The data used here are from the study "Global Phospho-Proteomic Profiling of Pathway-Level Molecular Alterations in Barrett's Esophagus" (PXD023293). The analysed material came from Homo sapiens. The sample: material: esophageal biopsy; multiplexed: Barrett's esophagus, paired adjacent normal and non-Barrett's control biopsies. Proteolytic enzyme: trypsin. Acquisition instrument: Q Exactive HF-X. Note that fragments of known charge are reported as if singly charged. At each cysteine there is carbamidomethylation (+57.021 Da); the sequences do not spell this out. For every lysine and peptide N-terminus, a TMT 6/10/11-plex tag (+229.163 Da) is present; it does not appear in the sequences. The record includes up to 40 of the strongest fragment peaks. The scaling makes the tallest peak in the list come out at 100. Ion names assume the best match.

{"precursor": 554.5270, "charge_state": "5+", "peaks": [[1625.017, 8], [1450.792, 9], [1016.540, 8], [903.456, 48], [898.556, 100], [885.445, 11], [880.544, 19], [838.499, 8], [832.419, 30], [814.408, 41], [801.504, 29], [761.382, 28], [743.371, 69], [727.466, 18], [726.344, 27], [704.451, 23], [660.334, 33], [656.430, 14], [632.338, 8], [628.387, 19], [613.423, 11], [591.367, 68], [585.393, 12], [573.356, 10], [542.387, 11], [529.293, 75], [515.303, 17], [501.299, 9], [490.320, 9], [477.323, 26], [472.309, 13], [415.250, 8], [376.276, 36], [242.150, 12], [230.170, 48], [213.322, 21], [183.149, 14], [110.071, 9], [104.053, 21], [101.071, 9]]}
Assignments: {"376.276": "y1", "477.323": "y2", "591.367": "y3", "704.451": "y4", "801.504": "y5", "898.556": "y6", "1625.017": "y11", "415.250": "b2", "529.293": "b3", "660.334": "b4", "761.382": "b5", "832.419": "b6", "903.456": "b7", "1016.540": "b8", "573.356": "y3-H2O", "880.544": "y6-H2O", "743.371": "b5-H2O", "814.408": "b6-H2O", "885.445": "b7-H2O", "501.299": "a3", "632.338": "a4", "242.150": "LQ internal", "472.309": "KN internal", "542.387": "ALK internal", "585.393": "LKN internal", "613.423": "AALK internal", "656.430": "ALKN internal", "101.071": "Imm-Q", "104.053": "Imm-M", "230.170": "tag ion"}
Interpretation: QGNMTAALQAALKNPPINTK - 0.99
Mods: only the fixed ones; Taxon: Homo sapiens